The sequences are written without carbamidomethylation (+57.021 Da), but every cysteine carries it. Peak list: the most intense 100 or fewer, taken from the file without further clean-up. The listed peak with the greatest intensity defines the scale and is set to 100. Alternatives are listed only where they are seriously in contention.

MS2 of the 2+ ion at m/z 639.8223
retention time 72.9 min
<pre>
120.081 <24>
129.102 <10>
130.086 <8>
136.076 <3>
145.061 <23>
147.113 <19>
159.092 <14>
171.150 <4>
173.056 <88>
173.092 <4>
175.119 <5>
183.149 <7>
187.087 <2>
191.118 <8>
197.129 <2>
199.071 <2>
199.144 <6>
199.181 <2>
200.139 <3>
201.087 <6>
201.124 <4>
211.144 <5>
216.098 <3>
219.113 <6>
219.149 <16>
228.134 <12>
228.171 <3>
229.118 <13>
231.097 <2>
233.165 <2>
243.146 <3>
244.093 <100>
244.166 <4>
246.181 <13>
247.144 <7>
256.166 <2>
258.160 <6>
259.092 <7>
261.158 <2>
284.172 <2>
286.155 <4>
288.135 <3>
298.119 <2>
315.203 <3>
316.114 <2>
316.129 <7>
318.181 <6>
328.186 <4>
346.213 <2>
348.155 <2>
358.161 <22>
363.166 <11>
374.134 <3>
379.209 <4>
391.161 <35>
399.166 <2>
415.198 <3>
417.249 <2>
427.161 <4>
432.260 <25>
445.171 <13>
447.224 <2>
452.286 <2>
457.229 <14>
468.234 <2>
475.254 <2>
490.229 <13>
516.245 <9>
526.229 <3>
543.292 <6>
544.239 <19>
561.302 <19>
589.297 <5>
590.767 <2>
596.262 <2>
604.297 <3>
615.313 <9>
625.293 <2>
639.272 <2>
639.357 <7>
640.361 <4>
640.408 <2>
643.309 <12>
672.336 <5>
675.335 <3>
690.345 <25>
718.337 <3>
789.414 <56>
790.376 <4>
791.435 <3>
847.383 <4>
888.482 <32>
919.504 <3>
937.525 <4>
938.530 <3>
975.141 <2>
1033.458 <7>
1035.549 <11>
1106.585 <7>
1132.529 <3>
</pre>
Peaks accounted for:
244.093	b2
173.056	b1
789.414	y6
391.161	b3
888.482	y7
690.345	y5
432.260	y3
120.081	immonium F
145.061	a1
358.161	int. VEE
561.302	y4
544.239	int. VEEW
147.113	y1
219.149	int. FV-CO
159.092	immonium W
457.229	int. VVEE
229.118	int. VE
246.181	y2
490.229	b4
445.171	int. EEW
363.166	a3
1035.549	y8
129.102	y1-H2O
130.086	y1-NH3
191.118	int. AF-CO
259.092	int. EE
1106.585	y9
247.144	int. FV
316.129	int. EW
1033.458	b8
219.113	int. AF
543.292	y4-H2O
258.160	int. WV-CO
318.181	int. AFV
199.144	int. VV
589.297	b5
672.336	y5-H2O
847.383	b7
427.161	int. EEW-H2O
171.150	int. VV-CO
286.155	int. WV
328.186	int. VVE
201.124	int. VE-CO
1132.529	b9
216.098	a2
718.337	b6
415.198	int. EWV
288.135	int. EW-CO
228.171	y2-H2O
298.119	int. EW-H2O
475.254	int. FVVE
231.097	int. EE-CO
417.249	int. AFVV
346.213	int. FVV
Peptide: (carb)-EAFVVEEWVK (99%)
Monoisotopic mass: 1277.6292 Da | Error: +0.7 ppm | Intensity explained: 82% | Backbone bonds with an ion: 9 of 9 | Protein: Coatomer subunit beta' (COPB2, P35606)

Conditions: The sample was obtained from Homo sapiens. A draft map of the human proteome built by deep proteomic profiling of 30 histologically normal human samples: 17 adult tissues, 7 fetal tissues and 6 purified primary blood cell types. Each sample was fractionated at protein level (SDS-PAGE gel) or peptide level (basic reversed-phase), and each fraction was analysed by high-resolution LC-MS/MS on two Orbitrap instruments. Protease for the digest: trypsin. Fragmentation = HCD.